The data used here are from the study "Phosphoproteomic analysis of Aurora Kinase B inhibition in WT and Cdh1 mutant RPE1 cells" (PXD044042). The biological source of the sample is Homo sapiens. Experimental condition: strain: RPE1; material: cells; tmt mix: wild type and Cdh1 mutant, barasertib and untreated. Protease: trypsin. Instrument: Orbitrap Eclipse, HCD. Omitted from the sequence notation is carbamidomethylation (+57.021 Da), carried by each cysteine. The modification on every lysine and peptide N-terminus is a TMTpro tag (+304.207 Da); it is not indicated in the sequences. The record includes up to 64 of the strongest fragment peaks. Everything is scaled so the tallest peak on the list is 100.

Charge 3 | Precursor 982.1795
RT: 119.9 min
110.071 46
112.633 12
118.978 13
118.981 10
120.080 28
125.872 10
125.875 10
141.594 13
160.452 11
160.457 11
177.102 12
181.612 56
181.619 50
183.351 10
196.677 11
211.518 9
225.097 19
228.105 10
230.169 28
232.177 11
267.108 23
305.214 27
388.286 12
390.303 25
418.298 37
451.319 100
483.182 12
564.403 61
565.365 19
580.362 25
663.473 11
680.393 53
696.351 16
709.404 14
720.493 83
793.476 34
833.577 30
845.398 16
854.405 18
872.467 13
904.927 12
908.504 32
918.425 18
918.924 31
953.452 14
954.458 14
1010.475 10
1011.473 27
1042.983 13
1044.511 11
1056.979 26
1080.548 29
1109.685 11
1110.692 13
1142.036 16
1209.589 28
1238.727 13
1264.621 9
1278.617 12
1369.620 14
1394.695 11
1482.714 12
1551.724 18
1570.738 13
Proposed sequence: IFDLDGDECLSHEEFLGVLK
Assignment confidence: almost certain, 99%
PTMs: only the fixed ones
Calculated monoisotopic mass: 2943.5185 Da
Intensity explained: 58%
Backbone bonds with an ion: 16 of 19
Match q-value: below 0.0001
Protein: Calcium uptake protein 2, mitochondrial (MICU2, Q8IYU8)
Protein positions: 373-392
Labelled peaks: 110.07 = H immonium, 120.08 = F immonium, 225.10 = int SH, 267.11 = int HE, 305.21 = whole tag, 390.30 = a1, 418.30 = b1, 451.32 = y1, 483.18 = int SHEE, 564.40 = y2, 565.37 = b2, 663.47 = y3, 680.39 = b3, 720.49 = y4, 793.48 = b4, 833.58 = y5, 908.50 = b5, 918.43 = b13++, 918.92 = b13++ M+1, 1080.55 = b7, 1109.69 = y7, 1110.69 = y7 M+1, 1209.59 = b8, 1238.73 = y8, 1369.62 = b9, 1482.71 = b10, 1551.72 = b11-H2O